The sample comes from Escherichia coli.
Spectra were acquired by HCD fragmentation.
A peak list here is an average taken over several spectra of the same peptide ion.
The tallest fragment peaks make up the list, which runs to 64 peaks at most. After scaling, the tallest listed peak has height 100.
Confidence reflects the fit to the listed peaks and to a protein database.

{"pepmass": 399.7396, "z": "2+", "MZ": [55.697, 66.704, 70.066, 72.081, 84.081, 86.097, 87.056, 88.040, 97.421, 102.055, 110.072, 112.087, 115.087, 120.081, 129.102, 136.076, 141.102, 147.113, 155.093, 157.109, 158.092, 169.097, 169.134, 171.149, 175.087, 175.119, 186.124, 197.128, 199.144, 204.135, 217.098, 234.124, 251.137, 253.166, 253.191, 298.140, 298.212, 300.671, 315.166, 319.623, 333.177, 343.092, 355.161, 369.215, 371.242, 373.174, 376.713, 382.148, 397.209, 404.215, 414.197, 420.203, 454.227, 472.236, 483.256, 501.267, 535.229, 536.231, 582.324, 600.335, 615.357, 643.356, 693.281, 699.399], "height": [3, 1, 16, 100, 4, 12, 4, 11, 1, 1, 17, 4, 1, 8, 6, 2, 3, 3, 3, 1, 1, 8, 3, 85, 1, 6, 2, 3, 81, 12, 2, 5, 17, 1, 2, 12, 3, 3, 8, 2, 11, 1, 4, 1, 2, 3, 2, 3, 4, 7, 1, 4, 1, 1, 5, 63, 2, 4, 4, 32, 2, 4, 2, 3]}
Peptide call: VVVPAQ(deam)GK
Reliability: secure, 99%
Not ruled out: none
Formula: C36H63N9O11; Matched intensity: 79%; Order not fixed by the main ion series: none
Ion assignments:
147.11,y1+
204.14,y2+
333.18,y3+
404.22,y4+
501.27,y5+
251.14,y5++
600.34,y6+
300.67,y6++
699.40,y7+
199.14,b2+
298.21,b3+
129.10,y1-H2O+
186.12,y2-H2O+
315.17,y3-H2O+
171.15,a2+
141.10,internal PA-CO
169.10,internal PA
169.13,internal VP-CO
197.13,internal VP
298.14,internal PAQ(deam)
355.16,internal PAQ(deam)G
397.21,internal VPAQ(deam)
70.07,imm P
72.08,imm V
84.08,imm K-NH3